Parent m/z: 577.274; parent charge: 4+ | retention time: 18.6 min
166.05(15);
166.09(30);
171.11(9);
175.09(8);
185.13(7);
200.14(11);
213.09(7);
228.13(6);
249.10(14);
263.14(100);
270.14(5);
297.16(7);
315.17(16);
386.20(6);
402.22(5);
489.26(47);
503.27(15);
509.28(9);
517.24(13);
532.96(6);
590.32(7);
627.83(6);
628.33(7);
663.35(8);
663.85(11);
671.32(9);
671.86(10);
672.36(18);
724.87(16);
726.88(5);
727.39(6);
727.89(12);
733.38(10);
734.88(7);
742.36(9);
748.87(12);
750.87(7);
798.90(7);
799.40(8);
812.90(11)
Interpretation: MAKADPGAAGRQMEEIRAEQM(ox) (0.75); alternatively MAKADPGAAGRQM(ox)EEIRAEQM (0.15)
Positional isomers that this scan does not fully resolve.
Protein: Peptidoglycan-associated protein (pal, A0A0K2GHI3)
Fragment matches (first sequence): y1 (166.05); a2 (175.09); b4 (402.22); b5 (517.24); b7 (671.32); b8 (742.36)

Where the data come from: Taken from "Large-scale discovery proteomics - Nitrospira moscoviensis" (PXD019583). Species sampled: Nitrospira moscoviensis. Sample details: strain: M-1; genome: NZ_CP011801.1; material: cells; medium: NOB mineral salts medium with nitrite; setting: membrane bioreactor, steady state; extract: membrane protein fraction (DDM solubilised). Protease used: chymotrypsin. The mass spectrometer used for acquisition was Q Exactive.